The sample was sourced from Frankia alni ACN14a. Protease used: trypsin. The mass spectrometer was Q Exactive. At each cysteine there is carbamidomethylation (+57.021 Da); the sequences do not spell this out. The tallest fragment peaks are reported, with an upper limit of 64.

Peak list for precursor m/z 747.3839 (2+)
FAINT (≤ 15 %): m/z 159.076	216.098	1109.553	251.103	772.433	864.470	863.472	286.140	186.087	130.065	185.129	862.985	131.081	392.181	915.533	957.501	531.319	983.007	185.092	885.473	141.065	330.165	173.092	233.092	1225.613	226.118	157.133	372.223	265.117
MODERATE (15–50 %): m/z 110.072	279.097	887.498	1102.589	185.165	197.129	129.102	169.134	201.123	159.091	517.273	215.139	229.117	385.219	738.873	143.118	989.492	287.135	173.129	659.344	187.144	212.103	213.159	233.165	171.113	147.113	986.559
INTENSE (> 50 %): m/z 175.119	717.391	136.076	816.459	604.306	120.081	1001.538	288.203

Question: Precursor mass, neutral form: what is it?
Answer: Result 1492.753 Da; calc: (m/z − 1.00728) × 2.

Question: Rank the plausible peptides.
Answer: YDLTNAVLSGGLDR [99%]

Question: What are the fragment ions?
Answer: y1 175.119, y7 717.391, Imm-Y 136.076, y8 816.459, y6 604.306, y10 1001.538, b2 279.097, y9 887.498, y11 1102.589, internal VL-CO 185.165, internal LT-H2O 197.129, internal LS 201.123, y5 517.273, internal LT 215.139, internal DL 229.117, y3-H2O 385.219, prec-NH3 2+ 738.873, internal AV-CO 143.118, internal LS-CO 173.129, internal LT-CO 187.144, internal VL 213.159, internal AV 171.113, internal TN 216.098, a2 251.103, internal GLD 286.140, internal NA 186.087, b3 392.181, internal DLT 330.165
Likely interfering peptide: ASAGLDLDTDTGHTLLGALQDR (3+), giving b2 159.076, b4 287.135, y6 659.344, y7 772.433, y9 986.559